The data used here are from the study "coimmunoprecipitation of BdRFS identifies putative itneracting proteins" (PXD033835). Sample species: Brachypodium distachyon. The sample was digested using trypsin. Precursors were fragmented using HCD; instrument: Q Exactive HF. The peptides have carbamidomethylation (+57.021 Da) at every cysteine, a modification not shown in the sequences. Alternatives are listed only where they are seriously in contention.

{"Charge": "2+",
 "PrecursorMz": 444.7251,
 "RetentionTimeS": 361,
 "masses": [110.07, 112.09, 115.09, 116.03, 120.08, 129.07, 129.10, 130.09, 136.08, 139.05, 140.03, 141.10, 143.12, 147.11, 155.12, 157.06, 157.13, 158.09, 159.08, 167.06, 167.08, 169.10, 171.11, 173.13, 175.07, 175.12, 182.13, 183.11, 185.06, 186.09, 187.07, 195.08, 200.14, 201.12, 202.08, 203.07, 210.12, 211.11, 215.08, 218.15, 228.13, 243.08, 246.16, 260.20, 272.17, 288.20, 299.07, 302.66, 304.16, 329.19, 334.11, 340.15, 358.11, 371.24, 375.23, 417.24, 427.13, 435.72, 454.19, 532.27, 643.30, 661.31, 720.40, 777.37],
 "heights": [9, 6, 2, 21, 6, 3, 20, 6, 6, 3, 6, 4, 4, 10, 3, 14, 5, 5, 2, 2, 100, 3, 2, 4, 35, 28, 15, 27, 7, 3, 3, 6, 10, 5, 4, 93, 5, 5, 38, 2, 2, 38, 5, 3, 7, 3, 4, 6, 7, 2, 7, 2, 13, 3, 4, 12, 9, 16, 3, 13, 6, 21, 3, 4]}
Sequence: QVEDLER (confidence 98%)
Modifications: none | Molecular formula: C36H61N11O15 | Calculated monoisotopic mass: 887.4349 Da | Precursor error: +0.9 ppm | Share of listed intensity explained: 20% | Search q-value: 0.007 | Measured neutral mass: 887.436 Da | Stretches of unproven order: Q1-V2
Ion assignments:
112.09,immonium R-NH3
158.09,y1-NH3+
175.12,y1+
200.14,a2+
210.12,b2-H2O+
211.11,b2-NH3+
228.13,b2+
304.16,y2+
340.15,b3-NH3+
417.24,y3+
435.72,parent-H2O++
454.19,b4-H2O+
532.27,y4+
643.30,y5-H2O+
661.31,y5+